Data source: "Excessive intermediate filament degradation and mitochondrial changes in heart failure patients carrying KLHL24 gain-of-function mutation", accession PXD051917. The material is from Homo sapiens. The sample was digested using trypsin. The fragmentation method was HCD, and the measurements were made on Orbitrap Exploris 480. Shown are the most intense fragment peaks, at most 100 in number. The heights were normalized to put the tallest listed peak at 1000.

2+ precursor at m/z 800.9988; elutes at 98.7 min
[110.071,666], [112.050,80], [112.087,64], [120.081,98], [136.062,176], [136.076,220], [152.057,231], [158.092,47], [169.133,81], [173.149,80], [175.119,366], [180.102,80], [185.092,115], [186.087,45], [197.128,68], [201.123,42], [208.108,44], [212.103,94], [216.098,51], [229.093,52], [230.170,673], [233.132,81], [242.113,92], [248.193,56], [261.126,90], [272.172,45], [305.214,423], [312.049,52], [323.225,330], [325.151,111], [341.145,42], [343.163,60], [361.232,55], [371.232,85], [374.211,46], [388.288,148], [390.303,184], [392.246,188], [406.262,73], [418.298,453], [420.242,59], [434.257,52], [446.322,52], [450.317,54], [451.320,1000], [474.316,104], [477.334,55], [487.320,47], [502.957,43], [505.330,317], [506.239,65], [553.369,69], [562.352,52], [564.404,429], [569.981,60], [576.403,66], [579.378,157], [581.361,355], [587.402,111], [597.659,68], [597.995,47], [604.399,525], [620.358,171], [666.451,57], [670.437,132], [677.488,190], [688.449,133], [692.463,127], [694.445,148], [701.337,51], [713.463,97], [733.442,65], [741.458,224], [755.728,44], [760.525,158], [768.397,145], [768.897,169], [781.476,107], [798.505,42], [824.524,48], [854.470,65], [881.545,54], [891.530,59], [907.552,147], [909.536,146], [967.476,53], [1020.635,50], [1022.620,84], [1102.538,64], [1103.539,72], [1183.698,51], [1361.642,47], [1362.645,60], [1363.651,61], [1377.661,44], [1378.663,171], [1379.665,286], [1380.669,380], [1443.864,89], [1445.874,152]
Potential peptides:
1) [+304.2071]-LYISQLQK[+304.2071] - 99%
Formula: C62[13C]14H127N13[15N]4O19
Calculated monoisotopic mass: 1599.9845 Da
Error: -0.9 ppm
Share of listed intensity explained: 28%
From protein: Breast cancer metastasis-suppressor 1-like protein (BRMS1L, Q5PSV4)
Protein's organism: Homo sapiens
Fragment matches:
451.32	y1
418.30	b1
305.21	tag ion
581.36	b2
136.08	Y immonium
390.30	a1
579.38	y2
694.45	b3
907.55	y5
909.54	b5
692.46	y3
781.48	b4
1022.62	b6
553.37	a2
891.53	b5-H2O
666.45	a3
881.55	a5
562.35	y2-NH3
1183.70	y7
1020.64	y6